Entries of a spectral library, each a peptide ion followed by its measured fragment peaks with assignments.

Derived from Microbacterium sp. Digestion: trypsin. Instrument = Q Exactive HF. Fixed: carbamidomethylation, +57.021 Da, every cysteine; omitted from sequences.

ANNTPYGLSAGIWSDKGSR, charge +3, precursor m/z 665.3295
[141.0657,21%]
[143.1184,8%] "internal-GL-CO"
[158.0927,11%] "a2"
[159.0921,24%] "imm W"
[169.0608,28%] "b2-NH3"
[171.0767,10%]
[171.1129,8%] "internal-GL"
[173.1285,100%] "internal-LS-CO"
[175.1187,23%] "y1"
[186.0874,75%] "b2"
[188.1028,13%] "internal-NT-CO"
[199.1809,7%]
[201.1236,31%] "internal-LS"
[216.0979,26%] "internal-NT"
[229.0933,7%] "internal-NN"
[233.1288,41%] "internal-PY-CO"
[261.1232,19%] "internal-PY"
[283.1042,17%] "b3-NH3"
[300.1320,18%] "b3"
[312.1302,10%]
[314.2081,7%]
[316.1506,11%]
[318.1442,42%] "internal-PYG"
[319.1736,10%] "y3"
[338.1461,9%]
[339.1299,20%]
[340.1273,12%]
[356.1550,15%]
[363.1797,7%]
[383.1691,10%] "b4-H2O"
[384.1533,12%] "b4-NH3"
[401.1779,19%] "b4"
[403.2355,18%]
[431.2300,9%] "internal-PYGL"
[447.2680,42%] "y4"
[462.2432,6%]
[562.2957,11%] "y5"
[575.3358,14%]
[597.3000,16%]
[599.3228,5%]
[649.3279,28%] "y6"
[656.3355,15%]
[674.4029,8%]
[726.3442,11%]
[755.4005,23%]
[797.3932,14%] "y15(2+)"
[797.9115,15%]
[835.4037,50%] "y7"
[838.4413,18%]
[854.4020,32%]
[856.4563,11%]
[925.4493,5%]
[948.4896,12%] "y8"
[1005.5090,33%] "y9"
[1040.4648,20%]
[1070.5450,9%]
[1076.5499,24%] "y10"
[1163.5792,41%] "y11"
[1276.6542,8%] "y12"
[1277.6639,8%] "y12+i"
[1333.6829,21%] "y13"
[1334.6801,23%] "y13+i"
[1496.7375,7%] "y14"
[1497.7571,9%]
Posterior probability: 99%

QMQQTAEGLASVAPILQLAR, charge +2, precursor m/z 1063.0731
[175.1192,41%] "y1"
[184.1071,12%]
[257.1248,13%] "internal-QQ"
[371.1405,15%] "b3-NH3"
[388.1666,35%] "b3"
[582.2300,36%]
[600.2391,14%] "b5-NH3"
[810.5276,86%] "y7"
[881.5526,100%] "y8"
[980.6194,38%] "y9"
[1067.6624,81%] "y10"
[1138.6923,92%] "y11"
[1251.7771,13%] "y12"
[1308.7935,87%] "y13"
[1309.8270,12%]
[1437.8528,62%] "y14"
[1508.8726,45%] "y15"
[1609.9209,53%] "y16"
[1737.9657,14%] "y17"
Posterior probability: 99%